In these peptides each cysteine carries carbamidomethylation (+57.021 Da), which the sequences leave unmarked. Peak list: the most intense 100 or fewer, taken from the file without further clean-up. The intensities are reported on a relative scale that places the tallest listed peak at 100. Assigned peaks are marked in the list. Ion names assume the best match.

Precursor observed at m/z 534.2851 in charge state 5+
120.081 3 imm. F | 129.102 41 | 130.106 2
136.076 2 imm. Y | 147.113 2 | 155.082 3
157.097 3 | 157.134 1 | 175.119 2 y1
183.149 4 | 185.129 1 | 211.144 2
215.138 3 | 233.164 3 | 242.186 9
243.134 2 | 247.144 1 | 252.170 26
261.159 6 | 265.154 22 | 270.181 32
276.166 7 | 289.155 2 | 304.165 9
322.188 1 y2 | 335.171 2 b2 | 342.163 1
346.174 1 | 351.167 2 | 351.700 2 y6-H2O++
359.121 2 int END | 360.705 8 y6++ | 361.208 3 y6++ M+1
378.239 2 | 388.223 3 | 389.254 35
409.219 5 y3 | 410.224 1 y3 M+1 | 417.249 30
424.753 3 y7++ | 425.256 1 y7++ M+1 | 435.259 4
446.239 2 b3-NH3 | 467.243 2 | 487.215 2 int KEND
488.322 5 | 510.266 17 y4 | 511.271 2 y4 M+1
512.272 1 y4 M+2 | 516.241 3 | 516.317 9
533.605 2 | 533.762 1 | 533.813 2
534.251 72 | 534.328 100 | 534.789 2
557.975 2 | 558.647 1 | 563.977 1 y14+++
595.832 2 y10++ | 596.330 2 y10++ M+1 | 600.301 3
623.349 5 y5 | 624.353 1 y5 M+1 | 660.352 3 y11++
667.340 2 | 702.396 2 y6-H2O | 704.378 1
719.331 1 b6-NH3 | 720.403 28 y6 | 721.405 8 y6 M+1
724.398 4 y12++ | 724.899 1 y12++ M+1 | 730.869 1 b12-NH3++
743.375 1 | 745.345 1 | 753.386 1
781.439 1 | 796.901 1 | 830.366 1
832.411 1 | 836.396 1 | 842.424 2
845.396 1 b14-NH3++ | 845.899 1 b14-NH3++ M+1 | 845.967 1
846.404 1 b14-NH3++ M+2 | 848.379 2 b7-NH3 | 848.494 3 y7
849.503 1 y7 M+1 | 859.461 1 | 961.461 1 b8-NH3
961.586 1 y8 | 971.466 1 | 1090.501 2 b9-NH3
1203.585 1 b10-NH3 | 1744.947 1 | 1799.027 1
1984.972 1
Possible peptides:
1. (+43.01)-KYKDGTELELKENDIKPLTSFR, probability 99%
Molecular formula: C118H191N31O39
Intensity explained: 21%
Backbone bonds with an ion: 13 of 21
Precursor neutral mass: 2666.389 Da
Order not shown by the fragments: K1-Y2, K3-L8, E9-L10, N13-D14

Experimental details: Sample: Homo sapiens. Sample details: clinical group: histologically normal; time: adult; material: natural killer cells; extract: basic reversed-phase peptide fractionation; method: basic reversed-phase fractionation, LTQ Orbitrap Elite; fraction: 10. Peptide fragmentation: HCD.